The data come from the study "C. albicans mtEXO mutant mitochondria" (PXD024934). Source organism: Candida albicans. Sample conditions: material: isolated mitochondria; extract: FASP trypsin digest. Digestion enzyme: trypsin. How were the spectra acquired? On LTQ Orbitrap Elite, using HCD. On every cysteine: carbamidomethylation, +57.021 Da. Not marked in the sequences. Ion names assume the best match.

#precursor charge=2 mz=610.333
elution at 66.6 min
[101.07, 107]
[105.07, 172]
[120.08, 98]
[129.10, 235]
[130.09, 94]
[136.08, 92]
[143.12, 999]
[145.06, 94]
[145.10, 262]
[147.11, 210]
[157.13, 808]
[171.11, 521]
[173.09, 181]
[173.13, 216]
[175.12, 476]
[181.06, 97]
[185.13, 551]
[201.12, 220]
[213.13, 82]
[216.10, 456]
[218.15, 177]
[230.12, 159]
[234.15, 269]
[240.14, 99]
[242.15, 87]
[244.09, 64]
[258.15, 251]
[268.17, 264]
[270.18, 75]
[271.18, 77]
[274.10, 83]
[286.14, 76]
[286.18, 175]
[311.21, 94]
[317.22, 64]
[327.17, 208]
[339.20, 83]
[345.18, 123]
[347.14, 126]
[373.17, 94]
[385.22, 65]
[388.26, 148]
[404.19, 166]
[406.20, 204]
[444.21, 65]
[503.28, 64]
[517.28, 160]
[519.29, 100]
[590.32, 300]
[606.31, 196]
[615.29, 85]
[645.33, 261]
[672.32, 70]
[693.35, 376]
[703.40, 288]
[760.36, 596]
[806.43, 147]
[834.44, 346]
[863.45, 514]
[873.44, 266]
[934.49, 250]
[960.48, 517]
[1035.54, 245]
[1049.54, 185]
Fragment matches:
mz,ion
157.13,a2
185.13,b2
863.45,y9
693.35,y7
234.15,y2
268.17,b3-H2O
258.15,int GLS
934.49,y10
1035.54,y11
129.10,y1-H2O
147.11,y1
406.20,y4
606.31,y6
286.18,b3
230.12,int TAG
806.43,y8
345.18,int GLSS
240.14,int GLS-H2O
373.17,int SLGD
130.09,y1-NH3
242.15,int AGL
339.20,b4-H2O
286.14,int LGD
Putative IDs: {"ALTAGLSSLGDSK": "almost certain"}
Mods: none
Elemental formula: C51H90N14O20
Monoisotopic mass: 1218.6456 Da
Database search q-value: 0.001
Species: Candida albicans
Measured neutral mass: 1218.651 Da
Peptide ends: one end was not made by the enzyme
Order not fixed by the main ion series: A1-L2, S8-L9, G10-D11